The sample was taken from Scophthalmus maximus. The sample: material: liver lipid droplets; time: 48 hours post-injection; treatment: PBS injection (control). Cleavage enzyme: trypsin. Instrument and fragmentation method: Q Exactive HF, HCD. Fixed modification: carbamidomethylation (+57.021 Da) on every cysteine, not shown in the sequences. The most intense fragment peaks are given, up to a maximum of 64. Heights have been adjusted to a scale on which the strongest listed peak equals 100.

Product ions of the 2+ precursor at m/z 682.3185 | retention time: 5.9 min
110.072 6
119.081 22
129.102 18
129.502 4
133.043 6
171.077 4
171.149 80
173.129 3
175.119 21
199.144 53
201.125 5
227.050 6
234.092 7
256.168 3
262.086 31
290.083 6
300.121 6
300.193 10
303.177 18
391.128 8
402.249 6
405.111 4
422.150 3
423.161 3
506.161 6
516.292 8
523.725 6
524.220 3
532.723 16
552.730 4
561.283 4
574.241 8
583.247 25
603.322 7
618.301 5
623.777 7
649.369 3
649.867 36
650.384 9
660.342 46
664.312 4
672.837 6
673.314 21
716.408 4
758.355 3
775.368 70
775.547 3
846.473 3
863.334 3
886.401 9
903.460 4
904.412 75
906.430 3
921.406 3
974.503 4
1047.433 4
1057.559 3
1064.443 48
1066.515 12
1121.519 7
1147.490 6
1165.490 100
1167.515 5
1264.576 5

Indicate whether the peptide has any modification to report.
None to report.

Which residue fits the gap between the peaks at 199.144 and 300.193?
Taking the difference yields 101.049, in agreement with threonine (T), residue mass 101.048.

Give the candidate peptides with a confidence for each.
VVTCEDGSNVQR (99%)

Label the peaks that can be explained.
1165.490 = y10, 171.149 = a2, 904.412 = y8, 775.368 = y7, 199.144 = b2, 1064.443 = y9, 660.342 = y6, 262.086 = int. TC, 583.247 = y10++, 673.314 = parent-H2O++, 175.119 = y1, 303.177 = y2, 532.723 = y9++, 300.193 = b3, 886.401 = y8-H2O, 574.241 = y10-H2O++, 391.128 = int. TCE, 516.292 = y4, 603.322 = y5, 623.777 = y11-H2O++, 234.092 = int. TC-CO, 133.043 = C(cam) immonium, 1147.490 = y10-H2O, 402.249 = y3, 523.725 = y9-H2O++, 290.083 = int. CE, 201.125 = int. VT, 405.111 = int. CED, 173.129 = int. VT-CO

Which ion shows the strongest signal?
That peak, m/z 1165.490, is y10: the last 10 residues (TCEDGSNVQR), charge 1+.

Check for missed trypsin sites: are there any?
None were missed.